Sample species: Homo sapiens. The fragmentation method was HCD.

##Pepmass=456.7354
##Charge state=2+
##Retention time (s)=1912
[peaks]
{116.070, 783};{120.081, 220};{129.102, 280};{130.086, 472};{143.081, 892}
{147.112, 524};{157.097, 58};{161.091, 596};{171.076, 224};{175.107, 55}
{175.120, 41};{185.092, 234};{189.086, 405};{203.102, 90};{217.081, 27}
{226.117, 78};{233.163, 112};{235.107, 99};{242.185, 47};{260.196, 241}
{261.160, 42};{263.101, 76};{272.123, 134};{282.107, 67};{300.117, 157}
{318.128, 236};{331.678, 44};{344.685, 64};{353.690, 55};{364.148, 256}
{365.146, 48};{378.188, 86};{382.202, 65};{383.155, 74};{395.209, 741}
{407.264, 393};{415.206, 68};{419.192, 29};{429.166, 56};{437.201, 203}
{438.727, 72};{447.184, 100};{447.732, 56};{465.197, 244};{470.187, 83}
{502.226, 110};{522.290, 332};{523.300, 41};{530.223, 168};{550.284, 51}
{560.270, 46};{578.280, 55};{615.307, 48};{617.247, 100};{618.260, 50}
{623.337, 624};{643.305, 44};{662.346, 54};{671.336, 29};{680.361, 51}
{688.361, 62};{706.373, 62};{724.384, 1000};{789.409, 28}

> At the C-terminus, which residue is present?
Lysine (K)

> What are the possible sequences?
STTTDFIK (prob. 99%)

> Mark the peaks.
147.112  y1
260.196  y2
407.264  y3
522.290  y4
623.337  y5
724.384  y6
189.086  b2
129.102  y1-H2O
130.086  y1-NH3
242.185  y2-H2O
706.373  y6-H2O
353.690  y6-H2O^2
171.076  b2-H2O
272.123  b3-H2O
161.091  a2
447.732  prec-H2O^2
175.107  int(TT-CO)
185.092  int(TT-H2O)
203.102  int(TT)
217.081  int(TD)
233.163  int(FI-CO)
235.107  int(DF-CO)
261.160  int(FI)
263.101  int(DF)
300.117  int(TTD-H2O)
318.128  int(TTD)
364.148  int(TDF)
465.197  int(TTDF)
120.081  F immonium

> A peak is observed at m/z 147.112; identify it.
m/z 147.112 is identified as y1, representing the last residue (K), charge 1+.

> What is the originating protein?
Isocitrate dehydrogenase [NAD] subunit beta, mitochondrial (IDH3B, O43837), residues 367 to 374.

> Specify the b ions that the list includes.
b2.